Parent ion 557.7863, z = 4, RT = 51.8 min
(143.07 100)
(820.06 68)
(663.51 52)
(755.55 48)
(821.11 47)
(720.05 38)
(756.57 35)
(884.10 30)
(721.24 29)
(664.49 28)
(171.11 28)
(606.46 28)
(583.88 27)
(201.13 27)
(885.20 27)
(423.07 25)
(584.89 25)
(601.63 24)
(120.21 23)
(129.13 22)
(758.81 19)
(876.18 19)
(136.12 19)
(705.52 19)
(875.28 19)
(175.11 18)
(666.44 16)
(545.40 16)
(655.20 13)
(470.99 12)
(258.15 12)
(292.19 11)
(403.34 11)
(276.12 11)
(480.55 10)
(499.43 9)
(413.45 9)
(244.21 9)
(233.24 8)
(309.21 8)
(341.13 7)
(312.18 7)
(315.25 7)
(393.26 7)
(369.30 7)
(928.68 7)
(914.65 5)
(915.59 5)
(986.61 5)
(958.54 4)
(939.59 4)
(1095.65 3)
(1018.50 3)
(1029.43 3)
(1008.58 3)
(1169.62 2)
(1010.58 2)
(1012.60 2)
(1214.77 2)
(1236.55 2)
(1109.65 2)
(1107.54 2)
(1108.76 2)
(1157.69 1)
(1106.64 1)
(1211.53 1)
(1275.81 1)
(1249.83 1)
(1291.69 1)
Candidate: GLSGFQEALNVTSHRVEMPR (99%)
Calculated mass: 2227.1168 Da | Share of listed intensity explained: 44% | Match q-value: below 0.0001 | Source protein: Traf2 and NCK-interacting protein kinase (Tnik, P83510) | Location: 589-608 | Species: Mus musculus | Measured neutral mass: 2227.116 Da | Order not fixed by the main ion series: G1-L2, V11-E17, M18-P19
What each peak is: Imm-F at 120.21 | a2 at 143.07 | b2 at 171.11 | y1 at 175.11 | b3 at 258.15 | b4 at 315.25 | y3 at 403.34 | y12³⁺ at 480.55 | y10²⁺ at 606.46 | y11²⁺ at 663.51 | y12²⁺ at 720.05 | y13²⁺ at 755.55 | y14²⁺ at 820.06 | y15²⁺ at 884.10 | b19-H2O²⁺ at 1018.50 | y18²⁺ at 1029.43 | y9-NH3 at 1095.65

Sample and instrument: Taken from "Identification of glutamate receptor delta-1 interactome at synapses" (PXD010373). Taxon: Mus musculus. Experimental condition: strain: Swiss; material: brain synaptic membrane fraction; time: postnatal day 15; extract: immunoprecipitation, on-bead tryptic digest. Digest: trypsin. The measurements used Orbitrap Fusion Lumos as the mass spectrometer and HCD for fragmentation. Low-resolution MS/MS; allow 0.5 m/z on fragment masses.